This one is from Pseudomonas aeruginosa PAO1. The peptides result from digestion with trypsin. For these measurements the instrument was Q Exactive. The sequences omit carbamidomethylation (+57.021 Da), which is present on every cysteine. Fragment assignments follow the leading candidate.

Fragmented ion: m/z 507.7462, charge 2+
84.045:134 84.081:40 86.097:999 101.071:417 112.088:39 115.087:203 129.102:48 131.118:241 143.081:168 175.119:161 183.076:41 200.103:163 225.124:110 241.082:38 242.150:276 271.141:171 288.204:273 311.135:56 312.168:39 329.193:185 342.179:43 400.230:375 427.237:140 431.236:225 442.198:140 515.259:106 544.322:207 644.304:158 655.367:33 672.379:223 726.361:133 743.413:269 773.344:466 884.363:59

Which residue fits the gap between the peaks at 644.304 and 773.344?
They sit 129.040 apart, and that matches glutamate (E) (residue mass 129.043).

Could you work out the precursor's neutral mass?
1013.478 Da, i.e. (m/z − 1.00728) × 2.

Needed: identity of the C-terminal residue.
It is arginine (R).

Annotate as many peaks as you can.
84.045	Imm-E-H2O
86.097	Imm-L/I
101.071	Imm-Q
112.088	Imm-R-NH3
175.119	y(1)
225.124	b(2)-NH3
242.150	b(2)
312.168	y(3)-NH3
329.193	y(3)
400.230	y(4)
442.198	y(8)-H2O++
515.259	y(5)
644.304	y(6)
773.344	y(7)

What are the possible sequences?
IQEEDAPGR, probability 99%
Apparently also in the isolation window: AAQAQLANAR, charge 2, m/z 507.28; its peaks: b(2) 143.081, b(3) 271.141, b(4) 342.179, y(4) 431.236, y(5) 544.322, y(6) 672.379, y(7) 743.413